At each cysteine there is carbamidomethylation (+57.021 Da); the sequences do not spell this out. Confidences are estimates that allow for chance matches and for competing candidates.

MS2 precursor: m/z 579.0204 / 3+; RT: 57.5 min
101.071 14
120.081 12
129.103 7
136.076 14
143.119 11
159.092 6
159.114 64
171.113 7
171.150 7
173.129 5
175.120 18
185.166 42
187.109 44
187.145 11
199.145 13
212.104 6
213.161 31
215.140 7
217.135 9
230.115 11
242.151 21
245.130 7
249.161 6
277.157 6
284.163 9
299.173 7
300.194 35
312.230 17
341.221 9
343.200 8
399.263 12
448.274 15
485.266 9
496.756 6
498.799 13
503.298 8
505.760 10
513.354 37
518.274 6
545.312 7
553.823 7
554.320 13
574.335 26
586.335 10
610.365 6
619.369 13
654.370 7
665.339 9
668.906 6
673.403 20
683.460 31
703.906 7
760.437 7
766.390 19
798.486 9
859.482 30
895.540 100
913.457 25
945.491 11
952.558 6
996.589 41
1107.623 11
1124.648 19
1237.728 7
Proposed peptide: SVIVVIQTPDGIPIKR
Reliability: 99%
Modified residues: none
Molecular formula: C79H139N21O22
Theoretical neutral mass: 1734.0404 Da
Precursor error: -0.6 ppm
Matched intensity: 67%
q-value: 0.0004
Source protein: Complement C3 (C3, A0A6J2C6Z1)
Position in protein: 160-175
Protein's organism: Zalophus californianus
Observed mass: 1734.039 Da
Order not fixed by the main ion series: S1-V2, G11-I12, P13-K15
What each peak is: y8+ 895.540, a2+ 159.114, b2+ 187.109, int. VI-CO 185.166, y9+ 996.589, y4+ 513.354, b3+ 300.194, y6+ 683.460, int. VI 213.161, int. IQ 242.151, y10+ 1124.648, y1+ 175.120, int. VIV 312.230, y8++ 448.274, imm. Q 101.071, int. VV 199.145, y9++ 498.799, y11++ 619.369, b4+ 399.263, y10-NH3+ 1107.623, int. GI-CO 143.119, int. QT 230.115, int. VIQ 341.221, y7+ 798.486, int. IQT 343.200, int. VV-CO 171.150, y11+ 1237.728, int. GI 171.113, y10-H2O++ 553.823, y12++ 668.906, y11-H2O++ 610.365, int. QT-H2O 212.104

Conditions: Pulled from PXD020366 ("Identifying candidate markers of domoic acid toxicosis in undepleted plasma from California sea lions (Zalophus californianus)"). The biological material was derived from Zalophus californianus. Plasma diluted, reduced (DTT), alkylated (chloroacetamide), LysC/trypsin digested, C18 spin-column cleanup; nanoLC C18 65 min gradient on Orbitrap Fusion Lumos, positive mode, data-dependent HCD, high-resolution MS1 and MS2, label-free MS1 quantification. Proteolysis: trypsin. What were the spectra measured on? Orbitrap Fusion Lumos.